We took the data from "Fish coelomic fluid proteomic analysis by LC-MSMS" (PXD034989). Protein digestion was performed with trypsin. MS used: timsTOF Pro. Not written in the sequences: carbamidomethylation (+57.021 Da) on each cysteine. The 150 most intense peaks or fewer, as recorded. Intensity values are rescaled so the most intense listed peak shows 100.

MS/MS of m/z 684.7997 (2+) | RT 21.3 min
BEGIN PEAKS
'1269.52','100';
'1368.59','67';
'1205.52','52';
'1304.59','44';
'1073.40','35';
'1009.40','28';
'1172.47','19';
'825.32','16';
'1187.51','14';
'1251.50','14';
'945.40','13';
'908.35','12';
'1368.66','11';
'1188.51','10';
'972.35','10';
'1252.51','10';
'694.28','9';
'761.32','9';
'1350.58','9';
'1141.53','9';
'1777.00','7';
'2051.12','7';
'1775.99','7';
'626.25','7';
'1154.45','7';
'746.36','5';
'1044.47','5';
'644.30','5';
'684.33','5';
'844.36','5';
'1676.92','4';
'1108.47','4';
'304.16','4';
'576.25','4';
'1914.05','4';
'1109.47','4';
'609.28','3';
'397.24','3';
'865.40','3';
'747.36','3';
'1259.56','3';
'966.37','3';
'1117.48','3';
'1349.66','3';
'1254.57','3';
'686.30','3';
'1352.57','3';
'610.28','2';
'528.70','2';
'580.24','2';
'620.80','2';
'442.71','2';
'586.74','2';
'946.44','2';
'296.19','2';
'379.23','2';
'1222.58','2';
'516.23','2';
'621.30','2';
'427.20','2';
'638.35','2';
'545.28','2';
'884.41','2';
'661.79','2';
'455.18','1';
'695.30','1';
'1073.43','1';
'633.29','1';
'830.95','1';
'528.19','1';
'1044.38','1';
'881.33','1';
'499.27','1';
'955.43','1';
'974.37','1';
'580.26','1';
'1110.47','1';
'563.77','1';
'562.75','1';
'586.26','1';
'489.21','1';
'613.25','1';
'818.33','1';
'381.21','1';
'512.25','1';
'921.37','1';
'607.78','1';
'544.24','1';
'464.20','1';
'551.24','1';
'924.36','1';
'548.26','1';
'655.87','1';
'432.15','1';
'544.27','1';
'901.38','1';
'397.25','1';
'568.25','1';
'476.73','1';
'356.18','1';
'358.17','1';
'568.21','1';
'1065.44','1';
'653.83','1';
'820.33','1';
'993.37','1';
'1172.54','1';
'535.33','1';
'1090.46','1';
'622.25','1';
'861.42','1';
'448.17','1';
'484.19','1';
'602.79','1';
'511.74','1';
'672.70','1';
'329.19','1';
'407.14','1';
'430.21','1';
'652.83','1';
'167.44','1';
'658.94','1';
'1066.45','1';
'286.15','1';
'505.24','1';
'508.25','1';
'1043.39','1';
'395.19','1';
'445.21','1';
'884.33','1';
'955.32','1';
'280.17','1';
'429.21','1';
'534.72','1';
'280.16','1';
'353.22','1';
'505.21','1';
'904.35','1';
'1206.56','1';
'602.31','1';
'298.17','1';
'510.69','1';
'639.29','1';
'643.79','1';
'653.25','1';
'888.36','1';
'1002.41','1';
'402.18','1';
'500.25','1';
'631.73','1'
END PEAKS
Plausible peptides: {"VPVTM(+15.99)MNM(+15.99)EER": "99%"}
Formula: C54H93N15O20S3
Calculated monoisotopic mass: 1367.5883 Da
Bond coverage: 8 of 10
Source protein: Thyroxine-binding globulin (LOC116062600, A0A8D0A8G9)
Neutral mass: 1367.585 Da
Residues whose order the peaks leave open: M8-E9, E10-R11
What each peak is: 304.16 (y2+), 580.24 (y4+), 694.28 (y5+), 825.32 (y6+), 972.35 (y7+), 1073.40 (y8+), 1172.47 (y9+), 586.74 (y9++), 1269.52 (y10+), 296.19 (b3+), 397.24 (b4+), 544.27 (b5+), 1065.44 (b9+), 286.15 (y2-H2O+), 516.23 (y4-CH4SO+), 761.32 (y6-CH4SO+), 908.35 (y7-CH4SO+), 955.32 (y7-NH3+), 1009.40 (y8-CH4SO+), 528.19 (y8-H2O++), 1108.47 (y9-CH4SO+), 1154.45 (y9-H2O+), 1205.52 (y10-CH4SO+), 1251.50 (y10-H2O+), 626.25 (y10-H2O++), 379.23 (b4-H2O+), 1368.59 (prec+), 445.21 (internal-PVTM(+15.99)), 576.25 (internal-PVTM(+15.99)M), 1109.47 (y9-CH4SO+ isotope), 1252.51 (y10-H2O+ isotope)